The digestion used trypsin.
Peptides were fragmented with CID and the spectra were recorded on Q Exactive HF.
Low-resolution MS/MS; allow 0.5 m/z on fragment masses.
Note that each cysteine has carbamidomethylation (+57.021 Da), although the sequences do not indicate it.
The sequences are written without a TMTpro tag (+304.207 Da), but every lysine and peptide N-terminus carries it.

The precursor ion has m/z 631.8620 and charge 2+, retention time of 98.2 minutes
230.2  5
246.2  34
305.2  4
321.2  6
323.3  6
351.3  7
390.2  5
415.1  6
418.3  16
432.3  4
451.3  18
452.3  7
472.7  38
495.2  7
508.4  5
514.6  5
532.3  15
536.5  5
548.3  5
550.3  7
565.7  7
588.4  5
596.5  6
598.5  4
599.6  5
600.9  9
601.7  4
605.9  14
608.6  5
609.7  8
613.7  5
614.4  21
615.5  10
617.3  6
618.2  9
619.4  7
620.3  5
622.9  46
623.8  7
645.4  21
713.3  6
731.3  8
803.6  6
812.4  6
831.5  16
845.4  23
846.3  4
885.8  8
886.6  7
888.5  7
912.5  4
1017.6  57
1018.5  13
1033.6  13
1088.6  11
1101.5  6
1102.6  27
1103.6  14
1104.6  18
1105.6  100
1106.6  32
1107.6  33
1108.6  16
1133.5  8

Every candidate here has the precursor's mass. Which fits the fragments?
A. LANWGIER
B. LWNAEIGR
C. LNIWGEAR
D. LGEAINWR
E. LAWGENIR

Candidate C, LNIWGEAR.

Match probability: 0.99
Fragment assignments: y2 = 246.2, y4 = 432.3, y5 = 618.2, y6 = 731.3, y7 = 845.4, b1 = 418.3, b2 = 532.3, b3 = 645.4, b4 = 831.5, b5 = 888.5, b6 = 1017.6, b7 = 1088.6, y4-NH3 = 415.1, y6-H2O = 713.3, a1 = 390.2, a4 = 803.6, parent-H2O²⁺ = 622.9, y7 M+1 = 846.3, b6 M+1 = 1018.5